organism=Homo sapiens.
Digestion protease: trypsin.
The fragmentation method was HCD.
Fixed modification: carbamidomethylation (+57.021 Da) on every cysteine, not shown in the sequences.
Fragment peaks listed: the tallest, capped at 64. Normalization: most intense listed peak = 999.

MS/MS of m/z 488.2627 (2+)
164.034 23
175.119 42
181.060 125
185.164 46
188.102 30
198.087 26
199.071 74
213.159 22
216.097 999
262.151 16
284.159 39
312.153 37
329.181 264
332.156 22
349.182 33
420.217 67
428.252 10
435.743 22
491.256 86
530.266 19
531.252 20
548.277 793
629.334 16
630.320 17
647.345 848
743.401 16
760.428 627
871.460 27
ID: SQIVGAASSR
Est. probability: 99%
Alternatives: none
Modified residues: none
Calculated mass: 974.5145 Da
Backbone bonds with an ion: 8 of 9
Species: Homo sapiens
Neutral mass: 974.511 Da
Assignments:
y1 175.119
int IV-28 185.164
a2 188.102
b2-18 198.087
b2-17 199.071
int IV 213.159
b2 216.097
y2 262.151
b3-17 312.153
b3 329.181
y3-17 332.156
y3 349.182
y4 420.217
b4 428.252
y9-18(2+) 435.743
y5 491.256
y6-18 530.266
y6-17 531.252
y6 548.277
y7-18 629.334
y7-17 630.320
y7 647.345
y8-17 743.401
y8 760.428
y9-17 871.460